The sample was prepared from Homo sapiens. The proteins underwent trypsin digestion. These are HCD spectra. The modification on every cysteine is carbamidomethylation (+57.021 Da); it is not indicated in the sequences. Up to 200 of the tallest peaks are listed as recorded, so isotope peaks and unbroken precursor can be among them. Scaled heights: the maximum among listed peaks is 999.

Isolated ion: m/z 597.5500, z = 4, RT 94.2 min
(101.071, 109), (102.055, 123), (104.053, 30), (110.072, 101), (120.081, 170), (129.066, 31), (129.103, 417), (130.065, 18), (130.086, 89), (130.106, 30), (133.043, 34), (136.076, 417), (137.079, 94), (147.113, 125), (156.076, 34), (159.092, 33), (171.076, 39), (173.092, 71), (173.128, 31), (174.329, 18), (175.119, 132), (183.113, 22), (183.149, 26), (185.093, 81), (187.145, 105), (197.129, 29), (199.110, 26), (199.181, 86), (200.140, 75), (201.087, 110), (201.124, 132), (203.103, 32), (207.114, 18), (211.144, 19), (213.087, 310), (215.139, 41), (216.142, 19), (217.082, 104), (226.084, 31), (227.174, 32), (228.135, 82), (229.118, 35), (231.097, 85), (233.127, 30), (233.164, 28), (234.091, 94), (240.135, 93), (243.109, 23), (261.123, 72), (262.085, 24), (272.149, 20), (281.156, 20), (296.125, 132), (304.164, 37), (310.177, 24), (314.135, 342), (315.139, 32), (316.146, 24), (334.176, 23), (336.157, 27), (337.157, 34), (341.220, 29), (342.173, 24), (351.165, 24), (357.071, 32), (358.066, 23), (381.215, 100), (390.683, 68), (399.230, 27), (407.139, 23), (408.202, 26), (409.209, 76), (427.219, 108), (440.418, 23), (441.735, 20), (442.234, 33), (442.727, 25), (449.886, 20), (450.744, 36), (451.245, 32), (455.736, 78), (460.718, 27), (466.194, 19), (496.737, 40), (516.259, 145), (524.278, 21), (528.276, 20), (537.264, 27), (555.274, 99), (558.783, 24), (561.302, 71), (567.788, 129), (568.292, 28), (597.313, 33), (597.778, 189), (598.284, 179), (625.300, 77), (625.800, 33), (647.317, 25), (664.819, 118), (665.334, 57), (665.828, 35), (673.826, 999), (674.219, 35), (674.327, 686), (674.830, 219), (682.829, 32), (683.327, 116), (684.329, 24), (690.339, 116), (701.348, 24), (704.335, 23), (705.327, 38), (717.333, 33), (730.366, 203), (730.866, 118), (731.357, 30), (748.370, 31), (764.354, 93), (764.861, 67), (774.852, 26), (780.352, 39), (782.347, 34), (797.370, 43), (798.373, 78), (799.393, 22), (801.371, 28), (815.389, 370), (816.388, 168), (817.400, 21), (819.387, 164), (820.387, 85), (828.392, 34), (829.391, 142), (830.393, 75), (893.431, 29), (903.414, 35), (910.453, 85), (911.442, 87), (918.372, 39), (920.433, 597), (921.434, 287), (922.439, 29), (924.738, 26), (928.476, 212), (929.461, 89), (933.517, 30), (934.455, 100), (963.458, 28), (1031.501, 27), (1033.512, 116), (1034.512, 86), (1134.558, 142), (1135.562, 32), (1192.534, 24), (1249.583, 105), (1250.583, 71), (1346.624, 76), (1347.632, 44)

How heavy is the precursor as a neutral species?
2386.171 Da, the result of (m/z minus 1.00728) times 4.

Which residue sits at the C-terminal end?
R, arginine.

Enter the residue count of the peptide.
Its length is 20 residues.

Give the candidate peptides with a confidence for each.
EKSEVQNLLPDTITEEEKER
Probability: 90%

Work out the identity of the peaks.
673.83 y11^2, 674.33 y11^2+i, 920.43 y7, 815.39 b7, 314.14 int. PDT, 213.09 int. PD, 921.43 y7+i, 674.83 y11^2+2i, 928.48 b8, 730.37 y12^2, 816.39 b7+i, 819.39 y6, 1134.56 y9, 296.13 int. PDT-18, 201.12 int. EV-28, 175.12 y1, 567.79 y9^2, 102.06 a1, 664.82 y11-18^2, 730.87 y12^2+i, 683.33 b6-18, 1033.51 y8, 690.34 y5, 101.07 imm Q, 427.22 int. LPDT, 1249.58 y10, 187.15 int. TI-28, 217.08 int. SE, 555.27 b5-18, 240.14 b2-18, 911.44 b8-17, 199.18 int. LL-28, 1034.51 y8+i, 910.45 b8-18, 231.10 int. TE, 820.39 y6+i, 228.14 int. VQ, 185.09 int. PD-28, 455.74 b8-18^2, 798.37 b7-17, 625.30 y10^2, 1346.62 y11, 200.14 int. VQ-28, 173.09 b3^2, 561.30 y4, 1250.58 y10+i, 1347.63 y11+i, 797.37 b7-18, 215.14 int. TI, 304.16 y2, 903.41 y7-17, 229.12 int. EV, 337.16 y5-17^2, 625.80 y10^2+i, 227.17 int. LL, 1135.56 y9+i, 315.14 int. PDT+i, 203.10 int. TE-28, 341.22 int. NLL, 922.44 y7+2i, 197.13 int. TI-18, 568.29 y9^2+i, 801.37 y6-18, 460.72 y7^2, 183.15 int. LP-28, 408.20 b7^2, 558.78 y9-18^2, 701.35 b6, 684.33 b6-18+i, 342.17 b6-18^2, 243.11 int. QN, 272.15 y4-18^2, 281.16 y4^2, 211.14 int. LP

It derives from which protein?
Serine/threonine-protein kinase SMG1 (SMG1, Q96Q15), residues 1649 to 1668.

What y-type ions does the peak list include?
y1, y2, y4, y5, y6, y7, y8, y9, y10, y11 and y12.

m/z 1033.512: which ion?
The signal at m/z 1033.512 corresponds to y8, namely the last 8 residues (ITEEEKER), charge 1+.